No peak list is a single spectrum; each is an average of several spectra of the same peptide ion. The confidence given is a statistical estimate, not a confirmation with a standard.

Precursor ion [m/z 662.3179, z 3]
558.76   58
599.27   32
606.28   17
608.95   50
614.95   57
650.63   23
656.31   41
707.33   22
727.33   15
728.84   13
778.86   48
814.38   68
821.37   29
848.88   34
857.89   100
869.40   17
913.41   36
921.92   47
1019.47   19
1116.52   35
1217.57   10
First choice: AAQSATTHTPPTNTMDAAAK
ID confidence: confident
Cleavages seen: 11 of 19
Annotated peaks: y11(2+) (558.76) | y6 (606.28) | y18(3+) (614.95) | parent-H2O(3+) (656.31) | y7 (707.33) | y15(2+) (778.86) | y16(2+) (814.38) | y8 (821.37) | b17(2+) (848.88) | y17(2+) (857.89) | b9 (869.40) | y18-NH3(2+) (913.41) | y18(2+) (921.92) | y10 (1019.47) | y11 (1116.52) | y12 (1217.57)

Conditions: The sample was sourced from Zea mays. Fragmentation technique: CID.